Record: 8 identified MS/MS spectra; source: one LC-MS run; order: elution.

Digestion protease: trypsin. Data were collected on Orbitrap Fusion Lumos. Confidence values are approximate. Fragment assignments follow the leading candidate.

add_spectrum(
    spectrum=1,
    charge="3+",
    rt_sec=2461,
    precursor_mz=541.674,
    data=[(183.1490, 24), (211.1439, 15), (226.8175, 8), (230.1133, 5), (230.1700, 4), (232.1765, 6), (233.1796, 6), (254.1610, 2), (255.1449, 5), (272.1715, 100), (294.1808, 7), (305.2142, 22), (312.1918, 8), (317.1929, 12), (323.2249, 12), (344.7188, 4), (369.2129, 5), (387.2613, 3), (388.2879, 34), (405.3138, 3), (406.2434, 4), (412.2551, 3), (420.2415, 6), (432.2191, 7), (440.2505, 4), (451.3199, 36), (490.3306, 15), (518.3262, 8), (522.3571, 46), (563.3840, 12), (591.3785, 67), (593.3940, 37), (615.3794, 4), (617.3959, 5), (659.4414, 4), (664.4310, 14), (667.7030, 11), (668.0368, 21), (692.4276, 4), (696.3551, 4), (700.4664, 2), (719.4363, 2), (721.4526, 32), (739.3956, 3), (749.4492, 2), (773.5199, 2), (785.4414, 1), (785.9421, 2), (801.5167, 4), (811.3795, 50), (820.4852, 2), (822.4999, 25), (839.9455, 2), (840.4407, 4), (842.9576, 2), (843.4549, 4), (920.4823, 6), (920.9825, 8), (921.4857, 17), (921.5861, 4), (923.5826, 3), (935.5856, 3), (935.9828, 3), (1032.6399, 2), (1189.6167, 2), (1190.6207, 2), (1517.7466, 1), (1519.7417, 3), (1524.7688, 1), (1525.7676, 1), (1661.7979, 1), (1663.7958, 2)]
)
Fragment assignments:
ion	m/z
y(1) +K[TMTpro]	451.3199
y(2) +A	522.3571
y(3) +A	593.3940
y(4) +A	664.4310
y(5) +G	721.4526
y(6) +T	822.4999
y(7) +L	935.5856
y(8) +P	1032.6399
b(3) +TGK[TMTpro]	591.3785
b(4)(2+) +P	344.7188
b(5) +L	801.5167
a(3)	563.3840
a(5)	773.5199
int. TGA	230.1133
int. PLT-H2O	294.1808
int. PLT	312.1918
int. PLTG	369.2129
int. PLTGA	440.2505
int. GK[TMTpro]PL	700.4664
tag ion	305.2142
Possible sequences:
#1 TGK[TMTpro]PLTGAAAK[TMTpro]: 99%
Explained intensity: 42%
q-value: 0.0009
Source protein: Uncharacterized protein (Bd1320, Q6MND8)
Location: 59-69
Protein's organism: Bdellovibrio bacteriovorus

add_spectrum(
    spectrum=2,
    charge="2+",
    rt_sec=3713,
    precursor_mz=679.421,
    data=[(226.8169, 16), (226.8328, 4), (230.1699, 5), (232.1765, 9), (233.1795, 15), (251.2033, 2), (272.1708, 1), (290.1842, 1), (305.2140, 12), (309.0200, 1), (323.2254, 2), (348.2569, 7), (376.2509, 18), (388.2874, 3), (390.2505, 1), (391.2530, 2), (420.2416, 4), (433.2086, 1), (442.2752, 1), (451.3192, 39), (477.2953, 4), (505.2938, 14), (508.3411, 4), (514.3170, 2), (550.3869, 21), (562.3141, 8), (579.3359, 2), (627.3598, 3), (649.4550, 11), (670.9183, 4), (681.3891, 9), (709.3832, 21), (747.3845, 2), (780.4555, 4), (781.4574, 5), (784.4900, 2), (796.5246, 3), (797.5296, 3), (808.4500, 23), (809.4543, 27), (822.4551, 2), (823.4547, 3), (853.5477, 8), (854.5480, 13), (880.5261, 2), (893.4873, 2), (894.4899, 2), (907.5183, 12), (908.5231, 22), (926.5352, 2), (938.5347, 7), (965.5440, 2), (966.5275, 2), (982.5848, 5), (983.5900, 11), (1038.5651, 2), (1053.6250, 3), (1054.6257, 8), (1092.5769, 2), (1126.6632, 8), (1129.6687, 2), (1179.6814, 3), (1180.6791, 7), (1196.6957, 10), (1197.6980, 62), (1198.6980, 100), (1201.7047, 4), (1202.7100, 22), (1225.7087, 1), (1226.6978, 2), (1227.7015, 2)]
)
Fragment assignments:
ion	m/z
y(1) +K[TMTpro]	451.3192
y(2) +V	550.3869
y(3) +V	649.4550
y(4) +F	796.5246
y(5) +G	853.5477
y(6) +E	982.5848
b(1) +[TMTpro]-A	376.2509
b(2) +E	505.2938
b(3) +G	562.3141
b(4) +F	709.3832
b(5) +V	808.4500
b(6) +V	907.5183
y(4)-NH3(2+)	390.2505
a(1)	348.2569
a(2)	477.2953
a(4)	681.3891
a(5)	780.4555
int. EGFV	433.2086
tag ion	305.2140
Possible sequences:
#1 [TMTpro]-AEGFVVK[TMTpro]: 99%
Explained intensity: 34%
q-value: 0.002

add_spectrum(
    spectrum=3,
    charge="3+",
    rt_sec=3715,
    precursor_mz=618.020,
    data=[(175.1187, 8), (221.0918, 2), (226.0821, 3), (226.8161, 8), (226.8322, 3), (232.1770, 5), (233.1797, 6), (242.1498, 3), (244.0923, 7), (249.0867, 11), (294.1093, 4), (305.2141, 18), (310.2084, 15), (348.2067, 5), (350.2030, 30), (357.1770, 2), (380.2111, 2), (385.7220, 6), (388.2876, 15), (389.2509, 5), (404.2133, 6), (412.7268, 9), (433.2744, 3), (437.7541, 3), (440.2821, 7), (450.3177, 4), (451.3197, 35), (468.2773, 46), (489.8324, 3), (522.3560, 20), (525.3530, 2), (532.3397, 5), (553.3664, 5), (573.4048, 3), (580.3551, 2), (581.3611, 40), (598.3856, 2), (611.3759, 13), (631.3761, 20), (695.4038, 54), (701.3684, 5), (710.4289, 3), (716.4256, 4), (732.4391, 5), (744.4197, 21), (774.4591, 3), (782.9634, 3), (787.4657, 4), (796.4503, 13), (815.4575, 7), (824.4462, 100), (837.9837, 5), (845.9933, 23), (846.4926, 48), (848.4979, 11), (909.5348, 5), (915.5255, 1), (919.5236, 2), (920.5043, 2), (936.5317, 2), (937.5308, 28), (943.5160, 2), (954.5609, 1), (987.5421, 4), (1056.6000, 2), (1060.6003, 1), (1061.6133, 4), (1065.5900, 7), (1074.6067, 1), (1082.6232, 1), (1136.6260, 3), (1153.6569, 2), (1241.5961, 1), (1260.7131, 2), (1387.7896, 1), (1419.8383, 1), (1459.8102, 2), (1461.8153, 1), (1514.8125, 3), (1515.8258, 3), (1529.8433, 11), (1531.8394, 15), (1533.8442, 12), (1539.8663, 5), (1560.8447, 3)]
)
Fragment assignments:
ion	m/z
y(1) +K[TMTpro]	451.3197
y(2) +A	522.3560
y(3)(2+) +P	310.2084
y(4) +N[Ammonia-loss]	716.4256
y(5) +A	787.4657
y(6) +Q	915.5255
b(1) +[TMTpro]-Y	468.2773
b(2) +I	581.3611
b(3) +N	695.4038
b(4) +E	824.4462
b(5) +L	937.5308
b(6) +Q	1065.5900
b(7) +A	1136.6260
y(4)-NH3(2+)	350.2030
y(5)-NH3(2+)	385.7220
b(5)-H2O	919.5236
b(5)-NH3	920.5043
a(1)	440.2821
a(2)	553.3664
a(4)	796.4503
a(5)	909.5348
int. NE-H2O	226.0821
int. LQ	242.1498
int. NE	244.0923
int. INE	357.1770
tag ion	305.2141
Possible sequences:
#1 [TMTpro]-YINELQAN[Ammonia-loss]PAK[TMTpro]: 90%
Explained intensity: 56%
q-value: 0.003

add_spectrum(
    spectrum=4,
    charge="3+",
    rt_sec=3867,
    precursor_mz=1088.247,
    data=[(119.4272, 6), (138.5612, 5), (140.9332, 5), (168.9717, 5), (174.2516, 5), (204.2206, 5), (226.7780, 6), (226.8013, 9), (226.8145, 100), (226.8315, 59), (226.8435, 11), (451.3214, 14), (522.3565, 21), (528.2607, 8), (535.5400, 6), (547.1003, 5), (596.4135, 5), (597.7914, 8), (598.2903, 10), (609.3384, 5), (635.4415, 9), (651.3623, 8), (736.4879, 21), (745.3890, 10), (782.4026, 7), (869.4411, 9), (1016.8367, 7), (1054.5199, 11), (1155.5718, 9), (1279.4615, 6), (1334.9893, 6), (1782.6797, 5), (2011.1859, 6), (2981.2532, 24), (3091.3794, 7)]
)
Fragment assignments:
ion	m/z
y(1) +K[TMTpro]	451.3214
y(2) +A	522.3565
y(3) +L	635.4415
y(4) +T	736.4879
b(4)	651.3623
b(5) +M	782.4026
b(6) +S	869.4411
b(8) +NA	1054.5199
b(9) +T	1155.5718
Possible sequences:
#1 [TMTpro]-SASTMSNATGLQANVQNTSTGTVTLAK[TMTpro] picked at isotope +1: 90%
Explained intensity: 24%
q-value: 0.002
Source protein: Cell wall surface anchor family protein (Bd1712, Q6MMC4)
Location: 1058-1084
Protein's organism: Bdellovibrio bacteriovorus

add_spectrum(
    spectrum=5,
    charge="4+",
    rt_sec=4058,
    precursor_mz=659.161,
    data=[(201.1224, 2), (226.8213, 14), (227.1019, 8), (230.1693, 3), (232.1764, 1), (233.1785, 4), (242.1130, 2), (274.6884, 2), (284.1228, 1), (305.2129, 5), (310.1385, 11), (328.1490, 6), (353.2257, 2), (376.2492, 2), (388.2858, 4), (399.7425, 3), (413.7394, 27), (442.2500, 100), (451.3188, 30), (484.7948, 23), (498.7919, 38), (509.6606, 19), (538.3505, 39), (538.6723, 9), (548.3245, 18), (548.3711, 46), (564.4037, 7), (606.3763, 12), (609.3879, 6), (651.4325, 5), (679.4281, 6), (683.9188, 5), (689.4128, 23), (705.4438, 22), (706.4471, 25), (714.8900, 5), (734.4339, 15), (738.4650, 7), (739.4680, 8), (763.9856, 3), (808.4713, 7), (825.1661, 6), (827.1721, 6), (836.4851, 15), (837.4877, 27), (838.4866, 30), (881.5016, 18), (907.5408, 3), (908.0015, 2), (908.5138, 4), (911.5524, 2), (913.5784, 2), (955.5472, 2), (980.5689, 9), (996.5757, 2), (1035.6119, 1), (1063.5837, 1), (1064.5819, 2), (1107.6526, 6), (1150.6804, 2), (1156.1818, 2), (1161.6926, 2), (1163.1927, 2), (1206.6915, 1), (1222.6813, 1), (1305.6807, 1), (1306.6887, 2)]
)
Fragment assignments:
ion	m/z
y(1) +K[TMTpro]	451.3188
y(2) +L	564.4037
y(3) +D	679.4281
y(4) +E	808.4713
y(5) +V	907.5408
y(7) +SI	1107.6526
y(8) +N[Deamidated]	1222.6813
b(5)(2+)	763.9856
b(5)(3+)	509.6606
b(6)(3+) +S	538.6723
b(8)(2+) +IV	913.5784
b(8)(3+)	609.3879
b(10)(2+) +ED	1035.6119
tag ion	305.2129
Possible sequences:
#1 [TMTpro]-K[TMTpro]K[TMTpro]ELN[Deamidated]SIVEDLK[TMTpro]: 90%
Explained intensity: 14%
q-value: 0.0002
Source protein: Polyribonucleotide nucleotidyltransferase (pnp, Q6MMS2)
Location: 293-304
Protein's organism: Bdellovibrio bacteriovorus

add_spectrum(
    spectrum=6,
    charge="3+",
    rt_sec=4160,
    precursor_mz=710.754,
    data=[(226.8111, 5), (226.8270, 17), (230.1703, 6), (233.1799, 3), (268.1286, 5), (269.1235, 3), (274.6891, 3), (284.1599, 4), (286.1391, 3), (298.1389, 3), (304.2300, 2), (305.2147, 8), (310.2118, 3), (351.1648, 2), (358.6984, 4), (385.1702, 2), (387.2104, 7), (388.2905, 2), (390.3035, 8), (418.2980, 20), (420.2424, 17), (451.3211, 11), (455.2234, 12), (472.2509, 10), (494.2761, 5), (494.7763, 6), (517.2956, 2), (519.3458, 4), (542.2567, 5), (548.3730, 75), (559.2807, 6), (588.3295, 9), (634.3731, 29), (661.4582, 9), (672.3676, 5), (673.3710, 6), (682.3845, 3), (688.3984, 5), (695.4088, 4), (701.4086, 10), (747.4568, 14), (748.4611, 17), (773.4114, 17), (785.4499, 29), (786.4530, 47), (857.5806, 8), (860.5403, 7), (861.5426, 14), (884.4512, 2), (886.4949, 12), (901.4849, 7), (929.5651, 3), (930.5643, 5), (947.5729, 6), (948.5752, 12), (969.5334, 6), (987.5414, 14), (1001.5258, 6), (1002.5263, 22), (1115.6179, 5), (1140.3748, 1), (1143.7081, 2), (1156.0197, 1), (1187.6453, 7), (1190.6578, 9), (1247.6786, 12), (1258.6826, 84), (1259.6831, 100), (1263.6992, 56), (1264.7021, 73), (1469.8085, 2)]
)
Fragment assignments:
ion	m/z
y(1) +K[TMTpro]	451.3211
y(2) +P	548.3730
y(2)(2+)	274.6891
y(3) +I	661.4582
y(5) +PV	857.5806
b(1) +[TMTpro]-D	420.2424
b(2) +P	517.2956
b(3) +A	588.3295
b(5) +QG	773.4114
b(6) +L	886.4949
b(7) +T	987.5414
b(7)-H2O	969.5334
tag ion	305.2147
Possible sequences:
#1 [TMTpro]-DPAQGLTPTSPVIPK[TMTpro] picked at isotope +1: 99%
Explained intensity: 20%
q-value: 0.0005
Source protein: L-glutamate gamma-semialdehyde dehydrogenase (putA, Q6MNK1)
Location: 444-458
Protein's organism: Bdellovibrio bacteriovorus

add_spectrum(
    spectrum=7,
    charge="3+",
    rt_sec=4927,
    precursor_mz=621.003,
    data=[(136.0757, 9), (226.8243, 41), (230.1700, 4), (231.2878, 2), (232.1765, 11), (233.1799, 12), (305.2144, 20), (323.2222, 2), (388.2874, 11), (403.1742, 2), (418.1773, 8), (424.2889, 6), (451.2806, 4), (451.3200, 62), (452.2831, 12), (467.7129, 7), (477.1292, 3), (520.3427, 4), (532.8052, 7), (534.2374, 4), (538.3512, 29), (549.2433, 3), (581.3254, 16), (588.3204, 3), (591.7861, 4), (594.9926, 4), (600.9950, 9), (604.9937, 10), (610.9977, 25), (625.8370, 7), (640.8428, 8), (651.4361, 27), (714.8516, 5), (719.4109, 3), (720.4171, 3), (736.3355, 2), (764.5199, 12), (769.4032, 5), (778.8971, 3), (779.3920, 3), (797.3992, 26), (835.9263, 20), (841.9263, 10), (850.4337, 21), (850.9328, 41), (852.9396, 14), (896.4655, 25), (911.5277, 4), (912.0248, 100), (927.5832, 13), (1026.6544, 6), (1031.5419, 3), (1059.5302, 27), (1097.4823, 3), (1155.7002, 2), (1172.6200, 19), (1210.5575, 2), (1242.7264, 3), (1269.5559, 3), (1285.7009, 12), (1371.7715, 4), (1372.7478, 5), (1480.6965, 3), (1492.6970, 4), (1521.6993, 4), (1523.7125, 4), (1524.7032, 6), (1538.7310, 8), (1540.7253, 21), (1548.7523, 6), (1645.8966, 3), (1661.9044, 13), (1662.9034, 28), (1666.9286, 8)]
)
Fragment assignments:
ion	m/z
y(1) +K[TMTpro]	451.3200
y(2) +S	538.3512
y(3) +L	651.4361
y(4) +I	764.5199
y(5) +Y	927.5832
y(6) +V	1026.6544
y(8)(2+) +SE[Cation:Ca]	640.8428
b(1) +[TMTpro]-F	452.2831
b(2) +E	581.3254
b(6)	1097.4823
b(7) +I	1210.5575
y(2)-H2O	520.3427
y(7)-H2O(2+)	588.3204
a(1)	424.2889
Imm-Y	136.0757
tag ion	305.2144
Possible sequences:
#1 [TMTpro]-FESEVYILSK[TMTpro] with a calcium ion in place of two protons (+37.947 Da) (unlocalised): 90%

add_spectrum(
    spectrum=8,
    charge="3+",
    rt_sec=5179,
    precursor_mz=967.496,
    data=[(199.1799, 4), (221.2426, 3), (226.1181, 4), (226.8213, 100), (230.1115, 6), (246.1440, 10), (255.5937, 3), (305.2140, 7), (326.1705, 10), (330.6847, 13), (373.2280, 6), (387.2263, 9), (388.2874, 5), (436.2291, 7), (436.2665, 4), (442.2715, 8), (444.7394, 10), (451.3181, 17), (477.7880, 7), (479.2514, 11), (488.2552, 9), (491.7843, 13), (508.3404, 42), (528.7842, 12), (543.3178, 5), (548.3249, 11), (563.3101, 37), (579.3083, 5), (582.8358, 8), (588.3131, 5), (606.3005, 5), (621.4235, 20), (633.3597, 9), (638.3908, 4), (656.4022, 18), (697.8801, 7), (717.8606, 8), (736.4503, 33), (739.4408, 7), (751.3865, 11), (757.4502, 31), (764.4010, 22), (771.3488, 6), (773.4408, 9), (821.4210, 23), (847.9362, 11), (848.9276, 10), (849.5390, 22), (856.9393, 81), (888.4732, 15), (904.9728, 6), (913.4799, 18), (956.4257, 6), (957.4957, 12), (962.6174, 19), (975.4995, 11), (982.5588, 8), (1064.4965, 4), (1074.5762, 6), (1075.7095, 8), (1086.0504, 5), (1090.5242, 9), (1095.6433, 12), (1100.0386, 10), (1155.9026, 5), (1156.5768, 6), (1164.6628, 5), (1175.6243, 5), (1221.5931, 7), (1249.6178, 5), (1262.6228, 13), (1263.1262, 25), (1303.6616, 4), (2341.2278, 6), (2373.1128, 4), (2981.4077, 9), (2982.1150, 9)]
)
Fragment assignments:
ion	m/z
y(2) +LN	246.1440
b(3) +[TMTpro]-SGN	563.3101
b(5) +PL	773.4408
b(6) +D	888.4732
b(7) +S	975.4995
b(8) +V	1074.5762
b(9) +T	1175.6243
b(10) +Q	1303.6616
b(19)(2+)	1100.0386
b(20)(2+) +L	1156.5768
y(4)-H2O	442.2715
b(7)-H2O	957.4957
b(22)-H2O(2+)	1262.6228
b(22)-NH3(2+)	1263.1262
tag ion	305.2140
Possible sequences:
#1 [TMTpro]-SGNPLDSVTQMGAQVSHGQLETILN: 90%
Explained intensity: 18%
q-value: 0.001